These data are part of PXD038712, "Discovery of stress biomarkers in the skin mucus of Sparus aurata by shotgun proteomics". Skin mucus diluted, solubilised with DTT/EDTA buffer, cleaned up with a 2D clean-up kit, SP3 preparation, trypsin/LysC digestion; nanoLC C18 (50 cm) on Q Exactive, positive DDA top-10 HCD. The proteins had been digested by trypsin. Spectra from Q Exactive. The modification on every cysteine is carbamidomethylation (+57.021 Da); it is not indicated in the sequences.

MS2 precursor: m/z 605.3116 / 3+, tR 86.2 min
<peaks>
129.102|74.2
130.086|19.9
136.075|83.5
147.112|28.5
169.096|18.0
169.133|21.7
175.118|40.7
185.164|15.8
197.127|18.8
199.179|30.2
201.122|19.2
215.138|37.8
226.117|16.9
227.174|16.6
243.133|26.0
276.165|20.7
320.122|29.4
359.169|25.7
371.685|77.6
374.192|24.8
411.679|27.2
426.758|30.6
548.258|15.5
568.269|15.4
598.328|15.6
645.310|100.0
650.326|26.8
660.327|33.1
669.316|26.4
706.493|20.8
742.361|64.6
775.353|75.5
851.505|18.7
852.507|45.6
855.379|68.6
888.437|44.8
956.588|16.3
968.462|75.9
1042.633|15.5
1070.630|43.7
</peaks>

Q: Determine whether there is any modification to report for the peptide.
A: Nope.

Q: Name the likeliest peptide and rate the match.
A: YKPFNPVLGETYETR - 99%

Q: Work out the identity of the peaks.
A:
* 136.075 = imm Y
* 175.118 = y1
* 276.165 = y2
* 359.169 = internal PFN
* 374.192 = b6 2+
* 568.269 = y4
* 650.326 = b5
* 669.316 = y5
* 855.379 = y7
* 968.462 = y8

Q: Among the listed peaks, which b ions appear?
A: b5 and b6.

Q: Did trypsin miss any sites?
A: Missed cleavages: none.